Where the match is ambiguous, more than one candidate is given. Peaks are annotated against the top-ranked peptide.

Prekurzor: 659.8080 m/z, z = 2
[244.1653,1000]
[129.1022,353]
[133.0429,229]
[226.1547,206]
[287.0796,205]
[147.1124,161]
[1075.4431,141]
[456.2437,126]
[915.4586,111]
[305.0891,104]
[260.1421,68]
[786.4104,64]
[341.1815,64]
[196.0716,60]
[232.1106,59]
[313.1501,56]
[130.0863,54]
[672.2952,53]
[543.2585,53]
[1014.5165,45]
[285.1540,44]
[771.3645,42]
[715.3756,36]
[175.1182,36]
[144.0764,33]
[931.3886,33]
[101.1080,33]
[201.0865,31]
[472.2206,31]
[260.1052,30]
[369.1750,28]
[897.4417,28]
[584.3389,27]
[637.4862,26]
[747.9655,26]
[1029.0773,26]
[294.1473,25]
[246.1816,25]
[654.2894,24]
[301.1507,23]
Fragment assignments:
y1	147.1124
y2	244.1653
y4	456.2437
y5	584.3389
y6	715.3756
y7	786.4104
y8	915.4586
y9	1014.5165
b3	305.0891
b10	1075.4431
y1-H2O	129.1022
y1-NH3	130.0863
y2-H2O	226.1547
y3-H2O	341.1815
y8-H2O	897.4417
b3-H2O	287.0796
int EA	201.0865
int C(cam)V-CO	232.1106
int C(cam)V	260.1052
int MK	260.1421
int MKPD	472.2206
immonium K	101.1080
immonium C(cam)	133.0429
Putative peptide: GSC(cam)VEAMKPDPK (very strong)
Elemental formula: C54H91N15O19S2
Theoretical neutral mass: 1317.6057 Da
Precursor mass error: -3.2 ppm
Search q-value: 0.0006
Neutral mass: 1317.601 Da

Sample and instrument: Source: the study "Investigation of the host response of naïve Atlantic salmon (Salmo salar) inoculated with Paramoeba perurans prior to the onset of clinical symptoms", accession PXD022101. Sample organism: Salmo salar. Sample details: material: blood serum. The digestion used trypsin. The instrument was Q Exactive, and the fragmentation method was HCD.